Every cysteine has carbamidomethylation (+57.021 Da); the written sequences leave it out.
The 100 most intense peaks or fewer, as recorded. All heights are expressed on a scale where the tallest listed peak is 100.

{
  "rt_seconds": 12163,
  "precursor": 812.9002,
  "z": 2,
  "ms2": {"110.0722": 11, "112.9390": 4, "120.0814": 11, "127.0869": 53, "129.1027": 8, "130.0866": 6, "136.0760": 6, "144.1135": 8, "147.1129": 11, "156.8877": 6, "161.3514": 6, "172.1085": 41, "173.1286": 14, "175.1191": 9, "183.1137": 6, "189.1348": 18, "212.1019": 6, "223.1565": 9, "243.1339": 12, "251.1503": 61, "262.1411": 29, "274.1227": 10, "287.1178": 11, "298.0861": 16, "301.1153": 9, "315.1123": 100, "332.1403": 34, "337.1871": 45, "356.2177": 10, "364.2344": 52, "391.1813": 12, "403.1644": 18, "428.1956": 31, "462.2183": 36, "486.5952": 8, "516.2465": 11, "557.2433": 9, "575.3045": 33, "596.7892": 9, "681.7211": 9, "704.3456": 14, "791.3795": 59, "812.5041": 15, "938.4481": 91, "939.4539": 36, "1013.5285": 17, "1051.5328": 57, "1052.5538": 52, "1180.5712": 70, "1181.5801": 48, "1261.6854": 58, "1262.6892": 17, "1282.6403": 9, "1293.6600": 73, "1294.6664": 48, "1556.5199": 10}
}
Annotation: 147.1129 = y1 +K; 262.1411 = y2 +D; 391.1813 = y3 +E; 462.2183 = y4 +A; 575.3045 = y5 +L; 704.3456 = y6 +E; 791.3795 = y7 +S; 938.4481 = y8 +F; 1051.5328 = y9 +L; 1180.5712 = y10 +E; 1293.6600 = y11 +L; 172.1085 = b1 +(+43.01)-K; 332.1403 = b2 +C; 129.1027 = y1-H2O; 130.0866 = y1-NH3; 315.1123 = b2-NH3; 428.1956 = b3-NH3; 557.2433 = b4-NH3; 144.1135 = a1; 243.1339 = int LE; 274.1227 = int CL; 356.2177 = int LEL; 403.1644 = int CLE; 516.2465 = int CLEL; 120.0814 = imm. F; 939.4539 = y8+i; 1181.5801 = y10+i; 1294.6664 = y11+i
ID: (+43.01)-KCLELFSELAEDK
Chance of being right: 0.99
Modified residues: carbamylation on the N-terminus; Calculated monoisotopic mass: 1623.7814 Da; Bonds covered: 12 of 12; Source protein: Heat shock protein HSP 90-beta (HSP90AB1, P08238); Location: 411-423; Protein's organism: Homo sapiens; Measured neutral mass: 1623.786 Da; Order taken from the database: none

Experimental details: The sample is from Homo sapiens. Sample conditions: strain: HEK293T; material: cells; method: Q Exactive, data-dependent MS/MS. The proteins were cleaved with trypsin. Dissociation method: HCD.